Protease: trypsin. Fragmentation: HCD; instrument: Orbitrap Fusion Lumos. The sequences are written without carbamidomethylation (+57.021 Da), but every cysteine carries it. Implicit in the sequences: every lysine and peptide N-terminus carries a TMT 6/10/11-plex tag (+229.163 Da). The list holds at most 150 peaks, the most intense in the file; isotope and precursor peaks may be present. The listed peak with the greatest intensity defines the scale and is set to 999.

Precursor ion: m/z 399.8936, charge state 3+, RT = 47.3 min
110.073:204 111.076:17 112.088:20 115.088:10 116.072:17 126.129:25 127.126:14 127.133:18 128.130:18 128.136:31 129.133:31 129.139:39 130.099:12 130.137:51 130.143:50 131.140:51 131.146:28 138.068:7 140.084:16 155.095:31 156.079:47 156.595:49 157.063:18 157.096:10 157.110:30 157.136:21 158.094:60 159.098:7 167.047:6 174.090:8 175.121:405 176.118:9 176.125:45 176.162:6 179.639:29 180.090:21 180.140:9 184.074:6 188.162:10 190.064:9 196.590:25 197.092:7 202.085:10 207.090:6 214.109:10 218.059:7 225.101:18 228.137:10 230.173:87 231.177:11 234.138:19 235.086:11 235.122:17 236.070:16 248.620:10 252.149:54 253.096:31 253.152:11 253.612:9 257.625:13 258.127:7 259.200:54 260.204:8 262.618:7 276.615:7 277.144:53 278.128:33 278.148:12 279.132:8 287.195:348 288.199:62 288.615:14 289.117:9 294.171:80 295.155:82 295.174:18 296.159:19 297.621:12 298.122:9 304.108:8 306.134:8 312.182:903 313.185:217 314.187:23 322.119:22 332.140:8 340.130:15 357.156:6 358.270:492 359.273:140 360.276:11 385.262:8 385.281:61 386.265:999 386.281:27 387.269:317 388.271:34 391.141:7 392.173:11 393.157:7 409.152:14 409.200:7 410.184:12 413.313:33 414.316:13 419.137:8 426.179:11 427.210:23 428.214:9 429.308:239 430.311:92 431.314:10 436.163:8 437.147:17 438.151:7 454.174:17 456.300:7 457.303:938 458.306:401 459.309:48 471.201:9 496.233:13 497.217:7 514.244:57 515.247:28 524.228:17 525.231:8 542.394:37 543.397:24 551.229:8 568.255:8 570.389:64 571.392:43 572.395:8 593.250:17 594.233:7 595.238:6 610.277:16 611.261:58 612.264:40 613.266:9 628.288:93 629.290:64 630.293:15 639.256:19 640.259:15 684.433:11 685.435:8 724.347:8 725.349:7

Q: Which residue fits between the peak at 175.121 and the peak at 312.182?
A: For a gap of 137.061, the match is histidine (H), with residue mass 137.059.

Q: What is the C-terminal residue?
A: It is arginine (R).

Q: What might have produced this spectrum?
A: GVAINSDHR (99%)

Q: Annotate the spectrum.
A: 386.265 [b2], 457.303 [b3], 312.182 [y2], 358.270 [a2], 175.121 [y1], 458.306 [b3 M+1], 287.195 [b1], 387.269 [b2 M+1], 429.308 [a3], 313.185 [y2 M+1], 110.073 [immonium H], 359.273 [a2 M+1], 628.288 [y5], 430.311 [a3 M+1], 230.173 [tag ion], 295.155 [y2-NH3], 294.171 [y2-H2O], 629.290 [y5 M+1], 570.389 [b4], 288.199 [b1 M+1], 158.094 [y1-NH3], 611.261 [y5-NH3], 514.244 [y4], 259.200 [a1], 131.140 [reporter], 130.137 [reporter], 130.143 [reporter], 156.595 [y2++], 459.309 [b3 M+2], 176.125 [y1 M+1], 571.392 [b4 M+1], 612.264 [y5-NH3 M+1], 129.139 [reporter], 542.394 [a4], 388.271 [b2 M+2], 253.096 [internal-DH], 128.136 [reporter], 129.133 [reporter], 157.110 [y1-H2O], 515.247 [y4 M+1], 131.146 [reporter], 126.129 [reporter], 543.397 [a4 M+1], 314.187 [y2 M+2], 427.210 [y3], 322.119 [internal-SDH-H2O], 112.088 [immonium R-NH3], 296.159 [y2-NH3 M+1], 295.174 [y2-H2O M+1], 127.133 [reporter], 225.101 [internal-DH-CO], 128.130 [reporter], 111.076 [immonium H M+1], 454.174 [internal-NSDH], 610.277 [y5-H2O], 340.130 [internal-SDH], 630.293 [y5 M+2], 127.126 [reporter], 496.233 [y4-H2O], 257.625 [y4++], 410.184 [y3-NH3], 684.433 [b5], 360.276 [a2 M+2], 231.177 [tag ion M+1], 202.085 [internal-NS], 248.620 [y4-H2O++], 157.096 [y2++ M+1], 214.109 [y3++], 431.314 [a3 M+2], 228.137 [internal-IN], 428.214 [y3 M+1], 613.266 [y5-NH3 M+2], 685.435 [b5 M+1], 724.347 [y6-NH3], 572.395 [b4 M+2], 306.134 [y5-NH3++], 260.204 [a1 M+1], 174.090 [internal-NS-CO], 258.127 [y4++ M+1], 159.098 [y1-NH3 M+1], 497.217 [y4-NH3], 725.349 [y6-NH3 M+1], 409.200 [y3-H2O], 184.074 [internal-NS-H2O]